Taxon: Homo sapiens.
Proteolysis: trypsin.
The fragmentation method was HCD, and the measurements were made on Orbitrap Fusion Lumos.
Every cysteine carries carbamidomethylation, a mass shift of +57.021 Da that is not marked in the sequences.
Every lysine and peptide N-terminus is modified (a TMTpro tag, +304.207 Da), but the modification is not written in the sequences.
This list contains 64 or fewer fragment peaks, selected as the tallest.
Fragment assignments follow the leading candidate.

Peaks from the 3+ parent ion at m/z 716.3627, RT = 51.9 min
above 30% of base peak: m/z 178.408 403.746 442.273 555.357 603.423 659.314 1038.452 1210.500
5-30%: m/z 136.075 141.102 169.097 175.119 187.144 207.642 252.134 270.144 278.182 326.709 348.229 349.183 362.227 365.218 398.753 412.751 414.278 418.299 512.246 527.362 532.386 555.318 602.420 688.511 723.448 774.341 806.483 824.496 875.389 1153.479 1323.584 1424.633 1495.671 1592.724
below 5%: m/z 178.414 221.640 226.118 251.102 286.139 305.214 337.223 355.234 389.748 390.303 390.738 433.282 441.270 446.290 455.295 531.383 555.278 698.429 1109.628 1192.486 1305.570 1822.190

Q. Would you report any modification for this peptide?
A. No reportable modification.

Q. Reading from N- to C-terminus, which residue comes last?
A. Arginine [R].

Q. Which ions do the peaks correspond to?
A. {"y1+": 175.119, "y3+": 349.183, "y4+": 512.246, "y5+": 659.314, "y6+": 774.341, "y7+": 875.389, "y8+": 1038.452, "y9+": 1153.479, "y10+": 1210.500, "y11+": 1323.584, "y12+": 1424.633, "y13+": 1495.671, "y14+": 1592.724, "b1+": 442.273, "b1++": 221.640, "b2+": 555.357, "b2++": 278.182, "b3++": 326.709, "b4+": 723.448, "b4++": 362.227, "b5+": 824.496, "b5++": 412.751, "b8+": 1109.628, "b8++": 555.318, "y10-H2O+": 1192.486, "y11-H2O+": 1305.570, "b5-H2O+": 806.483, "b5-H2O++": 403.746, "a1+": 414.278, "a2+": 527.362, "internal PA-CO": 141.102, "internal PA": 169.097, "internal YS": 251.102, "internal PAT-H2O": 252.134, "internal PAT": 270.144, "internal IGD": 286.139, "internal PATIGD": 555.278, "imm Y": 136.075, "whole tag": 305.214}

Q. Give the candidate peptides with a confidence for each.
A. HLPATIGDYTDFYSSR
Assignment confidence: high, 99%

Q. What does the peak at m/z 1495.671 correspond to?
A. That peak, m/z 1495.671, is y13+: the last 13 residues (ATIGDYTDFYSSR), charge 1+.

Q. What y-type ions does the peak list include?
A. y1, y3, y4, y5, y6, y7, y8, y9, y10, y11, y12, y13 and y14.

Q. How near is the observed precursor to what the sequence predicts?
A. Calculated m/z 716.3625 implies an error of +0.3 ppm.